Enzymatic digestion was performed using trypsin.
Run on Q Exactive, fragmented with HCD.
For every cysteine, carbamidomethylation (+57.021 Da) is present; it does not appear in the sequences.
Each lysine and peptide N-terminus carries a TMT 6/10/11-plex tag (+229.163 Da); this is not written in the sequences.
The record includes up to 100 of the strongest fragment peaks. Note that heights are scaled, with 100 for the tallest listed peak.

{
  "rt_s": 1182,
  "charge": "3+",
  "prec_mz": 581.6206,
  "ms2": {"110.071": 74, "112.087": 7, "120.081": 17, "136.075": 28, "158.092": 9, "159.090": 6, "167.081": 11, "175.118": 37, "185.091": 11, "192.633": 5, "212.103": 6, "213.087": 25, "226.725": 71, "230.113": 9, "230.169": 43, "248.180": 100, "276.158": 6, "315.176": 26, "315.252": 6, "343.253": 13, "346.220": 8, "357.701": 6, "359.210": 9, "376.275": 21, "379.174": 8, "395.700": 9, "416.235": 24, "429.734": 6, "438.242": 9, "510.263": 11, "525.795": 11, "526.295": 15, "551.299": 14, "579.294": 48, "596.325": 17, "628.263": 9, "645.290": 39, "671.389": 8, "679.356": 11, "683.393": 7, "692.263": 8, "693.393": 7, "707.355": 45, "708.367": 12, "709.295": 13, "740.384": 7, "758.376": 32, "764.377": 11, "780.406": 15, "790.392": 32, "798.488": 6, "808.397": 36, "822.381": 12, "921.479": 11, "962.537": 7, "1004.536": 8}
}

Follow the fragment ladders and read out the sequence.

Taking the precursor at m/z 581.6206 with its charge of 3+, we get a neutral mass of 1741.840 Da.

For the y series, read from the C-terminus and start from water plus a proton (19.018):
y1 175.118: +156.100 = R
y3 379.174: +204.056 = a mass that would fit G + M(+15.99)
y? 709.295: +330.121 = a gap (residues unknown)
y? 822.381: +113.086 = L/I
Subtracting the last y ion from MH+: 920.47 = a gap (residues unknown)

b ions: N-terminus first, starting mass one proton (1.007):
b1 359.210: +358.203 = E with the terminal +229.16
b2 416.235: +57.025 = G
b3 579.294: +163.059 = Y
b4 707.355: +128.061 = Q
b5 808.397: +101.042 = T
b6 921.479: +113.082 = L/I

That gives EGYQTLL<330.121><204.056>R; these steps do not settle the rest. Mass does not tell L from I, so L stands for either.

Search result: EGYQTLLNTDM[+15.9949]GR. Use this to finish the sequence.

330.121: NTD, 330.118 by calculation
204.056: M[+15.9949]G, 204.057 by calculation
Peptide mass: 1741.851 Da (calculated).

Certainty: secure
Identified fragments: y1 at 175.118, y3 at 379.174, y6 at 709.295, y7 at 822.381, b1 at 359.210, b2 at 416.235, b3 at 579.294, b4 at 707.355, b5 at 808.397, b6 at 921.479, y1-NH3 at 158.092, y3-CH4SO at 315.176, y6-CH4SO at 645.290, y6-NH3 at 692.263, y7-CH4SO at 758.376, b5-H2O at 790.392, a3 at 551.299, a4 at 679.356, a5 at 780.406, imm(R-NH3) at 112.087, imm(Y) at 136.075, tag ion at 230.169, b4 isotope at 708.367